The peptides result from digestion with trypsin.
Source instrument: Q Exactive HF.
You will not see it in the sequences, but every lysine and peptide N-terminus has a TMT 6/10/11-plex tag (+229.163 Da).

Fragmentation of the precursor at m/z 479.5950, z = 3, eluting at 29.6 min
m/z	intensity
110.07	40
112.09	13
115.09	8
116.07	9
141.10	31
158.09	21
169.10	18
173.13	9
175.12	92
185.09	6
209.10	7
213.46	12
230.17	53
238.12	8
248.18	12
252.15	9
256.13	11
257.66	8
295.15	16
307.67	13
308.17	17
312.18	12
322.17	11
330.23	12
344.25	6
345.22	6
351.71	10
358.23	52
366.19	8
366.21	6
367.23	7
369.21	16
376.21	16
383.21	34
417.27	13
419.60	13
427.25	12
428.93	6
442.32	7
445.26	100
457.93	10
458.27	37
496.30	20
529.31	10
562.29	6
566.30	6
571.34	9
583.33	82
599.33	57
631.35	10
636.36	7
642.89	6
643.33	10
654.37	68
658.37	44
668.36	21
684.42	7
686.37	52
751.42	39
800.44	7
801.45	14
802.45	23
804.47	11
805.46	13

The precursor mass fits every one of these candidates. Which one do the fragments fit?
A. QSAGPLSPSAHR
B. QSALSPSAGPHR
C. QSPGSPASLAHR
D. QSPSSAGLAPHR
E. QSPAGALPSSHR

Best fit: C
b and y ions that find a matching peak: 5 for A, 4 for B, 12 for C, 4 for D and 4 for E.

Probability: 0.99
Fragment ions: 110.07 imm. H, 112.09 imm. R-17, 141.10 int PA-28, 158.09 y1-17, 169.10 int PA, 175.12 y1, 185.09 int SP, 209.10 int AH, 230.17 cleaved tag, 238.12 int SPA-18, 256.13 int SPA, 295.15 y2-17, 312.18 y2, 330.23 a1, 358.23 b1, 366.19 y3-17, 369.21 int PASL, 376.21 y7(2+), 383.21 y3, 417.27 a2, 427.25 b2-18, 445.26 b2, 496.30 y4, 566.30 y5-17, 571.34 a4, 583.33 y5, 599.33 b4, 636.36 y6-18, 654.37 y6, 658.37 a5, 668.36 b5-18, 686.37 b5, 751.42 y7